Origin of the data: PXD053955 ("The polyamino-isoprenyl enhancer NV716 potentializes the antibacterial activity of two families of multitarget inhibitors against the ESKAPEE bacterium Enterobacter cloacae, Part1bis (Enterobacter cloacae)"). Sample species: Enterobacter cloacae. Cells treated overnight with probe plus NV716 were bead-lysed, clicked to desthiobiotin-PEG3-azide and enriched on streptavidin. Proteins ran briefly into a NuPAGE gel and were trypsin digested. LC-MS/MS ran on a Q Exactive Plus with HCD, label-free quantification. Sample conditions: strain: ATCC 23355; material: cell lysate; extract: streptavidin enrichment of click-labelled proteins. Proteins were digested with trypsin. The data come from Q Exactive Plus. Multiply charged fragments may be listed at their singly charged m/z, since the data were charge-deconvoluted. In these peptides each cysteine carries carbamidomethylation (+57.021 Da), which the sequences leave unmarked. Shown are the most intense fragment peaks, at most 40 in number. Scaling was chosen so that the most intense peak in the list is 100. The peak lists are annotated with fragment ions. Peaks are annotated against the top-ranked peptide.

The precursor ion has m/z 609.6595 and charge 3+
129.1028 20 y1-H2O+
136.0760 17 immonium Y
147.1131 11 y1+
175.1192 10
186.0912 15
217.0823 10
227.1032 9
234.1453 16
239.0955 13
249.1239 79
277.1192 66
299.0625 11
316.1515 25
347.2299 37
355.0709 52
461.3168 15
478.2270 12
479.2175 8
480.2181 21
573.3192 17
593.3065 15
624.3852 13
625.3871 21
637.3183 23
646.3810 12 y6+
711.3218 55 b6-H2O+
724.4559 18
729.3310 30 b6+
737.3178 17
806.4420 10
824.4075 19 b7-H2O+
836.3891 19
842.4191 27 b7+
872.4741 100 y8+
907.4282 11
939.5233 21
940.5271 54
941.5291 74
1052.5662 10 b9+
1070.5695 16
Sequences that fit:
#1 HYQQATLLPESLVEAK: strong
Modifications: none
Elemental formula: C82H131N21O26
Error: -0.4 ppm
Share of listed intensity explained: 29%
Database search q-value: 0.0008